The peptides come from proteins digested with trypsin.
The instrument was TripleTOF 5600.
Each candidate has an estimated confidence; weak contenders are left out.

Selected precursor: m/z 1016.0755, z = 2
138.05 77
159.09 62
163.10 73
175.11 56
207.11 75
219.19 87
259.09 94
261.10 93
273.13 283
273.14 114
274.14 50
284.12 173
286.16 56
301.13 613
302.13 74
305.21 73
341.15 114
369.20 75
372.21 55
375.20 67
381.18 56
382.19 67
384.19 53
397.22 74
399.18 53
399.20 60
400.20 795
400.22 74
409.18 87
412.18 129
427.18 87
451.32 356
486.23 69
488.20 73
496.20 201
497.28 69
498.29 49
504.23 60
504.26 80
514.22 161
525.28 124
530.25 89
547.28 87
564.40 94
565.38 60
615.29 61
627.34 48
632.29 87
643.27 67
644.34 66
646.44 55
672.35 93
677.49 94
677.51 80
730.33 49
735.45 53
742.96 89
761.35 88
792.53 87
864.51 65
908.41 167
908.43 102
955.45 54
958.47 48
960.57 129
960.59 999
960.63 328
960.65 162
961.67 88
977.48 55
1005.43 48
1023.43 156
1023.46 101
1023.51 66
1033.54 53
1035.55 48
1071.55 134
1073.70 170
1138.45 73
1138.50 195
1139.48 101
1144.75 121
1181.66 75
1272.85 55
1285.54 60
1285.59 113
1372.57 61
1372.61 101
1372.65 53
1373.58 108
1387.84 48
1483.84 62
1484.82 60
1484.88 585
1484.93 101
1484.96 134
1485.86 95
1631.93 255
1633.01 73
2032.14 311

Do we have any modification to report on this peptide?
Yes, record an iTRAQ 8-plex tag on K15.

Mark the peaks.
imm W	159.09
a2	273.13
b2	301.13
whole tag	305.21
a3	372.21
b3-H2O	382.19
b3	400.20
y1	451.32
b4	547.28
y2	564.40
y3	677.49
y4	792.53
y6	960.59
b9	1071.55
y7	1073.70
y8	1144.75
y10	1387.84
y11	1484.88
y12	1631.93

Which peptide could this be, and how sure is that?
  NWVFPDQALPADLIK[iTRAQ8plex], confident